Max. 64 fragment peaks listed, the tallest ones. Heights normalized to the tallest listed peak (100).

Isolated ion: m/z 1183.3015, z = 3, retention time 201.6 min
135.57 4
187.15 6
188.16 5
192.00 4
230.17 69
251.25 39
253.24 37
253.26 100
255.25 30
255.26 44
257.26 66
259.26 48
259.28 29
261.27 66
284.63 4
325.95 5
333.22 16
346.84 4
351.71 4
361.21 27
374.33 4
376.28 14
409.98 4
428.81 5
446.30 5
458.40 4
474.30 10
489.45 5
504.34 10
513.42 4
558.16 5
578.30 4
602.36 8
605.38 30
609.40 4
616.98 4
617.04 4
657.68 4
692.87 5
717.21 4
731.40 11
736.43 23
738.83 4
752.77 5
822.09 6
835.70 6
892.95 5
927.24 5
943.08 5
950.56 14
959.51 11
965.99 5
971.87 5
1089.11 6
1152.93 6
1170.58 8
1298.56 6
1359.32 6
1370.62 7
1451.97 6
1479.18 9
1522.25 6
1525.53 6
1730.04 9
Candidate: [+229.1629]-MIQEIDK[+229.1629]DGSGTIDFNDFLTIMTQK[+229.1629]
Assignment confidence: 90%
Molecular formula: C148[13C]12H258N33[15N]3O49S2 | Share of listed intensity explained: 27% | Cleavages seen: 10 of 24 | Organism: Mytilus galloprovincialis | Precursor neutral mass: 3546.883 Da | Residues the ladder does not order: I5-D6, K7-L19, T20-I21
Assignments: 230.17 = whole tag | 333.22 = a1 | 361.21 = b1 | 376.28 = y1 | 446.30 = a2 | 474.30 = b2 | 504.34 = y2 | 602.36 = b3 | 605.38 = y3 | 731.40 = b4 | 736.43 = y4 | 950.56 = y6 | 959.51 = b6

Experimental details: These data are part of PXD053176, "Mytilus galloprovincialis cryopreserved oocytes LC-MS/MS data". The sample is from Mytilus galloprovincialis. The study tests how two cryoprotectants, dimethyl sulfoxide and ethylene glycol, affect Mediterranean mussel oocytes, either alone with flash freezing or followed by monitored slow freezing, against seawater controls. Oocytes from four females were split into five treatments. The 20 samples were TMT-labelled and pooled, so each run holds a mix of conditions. Experimental condition: material: oocytes; multiplexed conditions: seawater control, DMSO 1.5 M, ethylene glycol 1.5 M, each cryoprotectant with flash freezing or monitored slow freezing; fraction: 8. Proteolysis was carried out with trypsin. Note that the instrument was LTQ Orbitrap Elite.